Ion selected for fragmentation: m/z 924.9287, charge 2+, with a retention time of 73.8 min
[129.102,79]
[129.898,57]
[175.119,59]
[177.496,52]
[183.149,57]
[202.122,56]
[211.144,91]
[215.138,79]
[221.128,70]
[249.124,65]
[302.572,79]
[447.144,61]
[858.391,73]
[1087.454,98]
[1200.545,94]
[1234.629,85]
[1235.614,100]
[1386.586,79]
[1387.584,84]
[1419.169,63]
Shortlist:
1) LTFTGELNDNMAGFYR (very likely)
Modified residues: none
Chemical formula: C82H121N21O26S
Calculated monoisotopic mass: 1847.8512 Da
Precursor mass error: -4.5 ppm
Intensity explained: 38%
Cleavages seen: 6 of 15
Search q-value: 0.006
Source protein: Aminopeptidase (ASPBRDRAFT_55767, A0A1L9UHS6)
Organism: Aspergillus brasiliensis
Order not shown by the fragments: L1-T2, F3-T4, G5-E6, N8-D9, N10-Y15
Peaks accounted for: 175.119 = y(1) | 215.138 = b(2) | 858.391 = y(7) | 1087.454 = y(9) | 1200.545 = y(10) | 1386.586 = y(12) | 1387.584 = y(12) isotope

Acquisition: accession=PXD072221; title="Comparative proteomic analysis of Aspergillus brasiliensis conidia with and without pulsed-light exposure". The sample originates from Aspergillus brasiliensis CBS 101740. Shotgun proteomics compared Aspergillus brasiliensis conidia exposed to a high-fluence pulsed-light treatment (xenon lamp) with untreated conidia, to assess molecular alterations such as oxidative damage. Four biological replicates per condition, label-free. Sample conditions: strain: CBS 101740; material: conidia; treatment: pulsed light; dose: 1.24 J/cm2. The digestion used trypsin. Data acquired on Q Exactive HF.